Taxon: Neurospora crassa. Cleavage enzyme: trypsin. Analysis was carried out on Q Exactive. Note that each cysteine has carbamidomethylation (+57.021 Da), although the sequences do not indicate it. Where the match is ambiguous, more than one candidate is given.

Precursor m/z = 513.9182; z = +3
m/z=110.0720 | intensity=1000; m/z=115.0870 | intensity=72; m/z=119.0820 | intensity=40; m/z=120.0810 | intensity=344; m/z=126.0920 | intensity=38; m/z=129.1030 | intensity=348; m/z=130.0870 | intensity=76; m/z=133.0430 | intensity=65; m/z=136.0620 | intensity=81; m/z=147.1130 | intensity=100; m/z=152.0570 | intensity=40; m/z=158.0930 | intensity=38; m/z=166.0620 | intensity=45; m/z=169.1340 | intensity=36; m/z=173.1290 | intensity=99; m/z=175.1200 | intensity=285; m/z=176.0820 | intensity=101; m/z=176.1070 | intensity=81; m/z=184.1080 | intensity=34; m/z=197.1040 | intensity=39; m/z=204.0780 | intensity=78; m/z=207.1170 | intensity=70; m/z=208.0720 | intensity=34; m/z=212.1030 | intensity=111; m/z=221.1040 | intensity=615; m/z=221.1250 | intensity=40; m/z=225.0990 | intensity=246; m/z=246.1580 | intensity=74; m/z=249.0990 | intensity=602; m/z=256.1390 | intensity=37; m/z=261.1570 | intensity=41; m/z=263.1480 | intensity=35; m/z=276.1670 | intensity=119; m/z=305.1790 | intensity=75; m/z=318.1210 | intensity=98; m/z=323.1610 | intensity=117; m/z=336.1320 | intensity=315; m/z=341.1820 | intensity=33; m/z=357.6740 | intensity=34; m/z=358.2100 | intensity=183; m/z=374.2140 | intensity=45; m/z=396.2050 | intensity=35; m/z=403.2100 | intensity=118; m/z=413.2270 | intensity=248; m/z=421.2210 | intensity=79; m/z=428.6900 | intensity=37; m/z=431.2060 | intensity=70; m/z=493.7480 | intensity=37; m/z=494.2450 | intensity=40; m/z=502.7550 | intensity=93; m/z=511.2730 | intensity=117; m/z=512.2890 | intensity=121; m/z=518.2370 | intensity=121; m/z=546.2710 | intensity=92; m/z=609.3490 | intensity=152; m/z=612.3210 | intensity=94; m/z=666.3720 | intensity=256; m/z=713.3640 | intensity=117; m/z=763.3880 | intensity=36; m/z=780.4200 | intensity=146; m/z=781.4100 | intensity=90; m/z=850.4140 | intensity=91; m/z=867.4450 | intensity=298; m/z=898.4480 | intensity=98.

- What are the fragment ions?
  {"y1 +R": 175.1200, "y2 +T": 276.1670, "y3 +H": 413.2270, "y3^2": 207.1170, "y4 +V": 512.2890, "y5 +P": 609.3490, "y5^2": 305.1790, "y6 +G": 666.3720, "y7 +N": 780.4200, "y8 +S": 867.4450, "y9^2 +H": 502.7550, "y10^2 +S": 546.2710, "b2 +[Gln->pyro-Glu]-QH": 249.0990, "b3 +S": 336.1320, "y1-17": 158.0930, "y3-17": 396.2050, "y7-17": 763.3880, "y8-17": 850.4140, "y9-18^2": 493.7480, "y9-17^2": 494.2450, "b3-18": 318.1210, "b4-18": 431.2060, "b5-18": 518.2370, "b8-18^2": 428.6900, "a2": 221.1040, "internal HS-28": 197.1040, "internal HS": 225.0990, "Imm-H": 110.0720}

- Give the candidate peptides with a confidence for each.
  [Gln->pyro-Glu]-QHSISHSNGPVHTR
Certainty: 0.99

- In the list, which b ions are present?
  b2 and b3.